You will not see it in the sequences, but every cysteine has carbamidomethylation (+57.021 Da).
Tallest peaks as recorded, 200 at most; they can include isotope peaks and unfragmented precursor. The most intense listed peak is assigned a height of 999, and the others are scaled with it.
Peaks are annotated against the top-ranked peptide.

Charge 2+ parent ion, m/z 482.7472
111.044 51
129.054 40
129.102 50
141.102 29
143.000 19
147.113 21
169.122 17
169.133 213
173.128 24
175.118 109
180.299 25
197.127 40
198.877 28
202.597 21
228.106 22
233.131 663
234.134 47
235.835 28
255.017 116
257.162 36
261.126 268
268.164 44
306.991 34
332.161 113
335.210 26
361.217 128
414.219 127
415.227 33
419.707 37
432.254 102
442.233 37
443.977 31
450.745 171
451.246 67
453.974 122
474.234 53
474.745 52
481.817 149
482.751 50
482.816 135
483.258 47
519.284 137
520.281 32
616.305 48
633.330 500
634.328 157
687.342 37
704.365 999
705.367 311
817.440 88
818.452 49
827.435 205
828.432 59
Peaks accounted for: 175.12 [y1], 197.13 [b2-CH4SO], 233.13 [a2], 234.13 [a2 M+1], 257.16 [y2-NH3], 261.13 [b2], 268.16 [b3-CH4SO], 332.16 [b3], 361.22 [y3], 432.25 [y4], 450.75 [p-CH4SO²⁺], 451.25 [p-CH4SO²⁺ M+1], 474.23 [p-NH3²⁺], 519.28 [y5], 616.31 [y6-NH3], 633.33 [y6], 634.33 [y6 M+1], 687.34 [y7-NH3], 704.37 [y7], 705.37 [y7 M+1], 817.44 [y8]
Shortlist:
1) M[Oxidation]LANSASVR (secure, 99%)
Molecular formula: C38H69N13O14S
Backbone bonds with an ion: 7 of 8
Protein match: Dihydropyrimidinase-related protein 5 (DPYSL5, Q9BPU6)
Protein's organism: Homo sapiens
Neutral mass: 963.480 Da

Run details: This sample is of Homo sapiens origin. Proteolytic enzyme: trypsin. Fragmentation by HCD.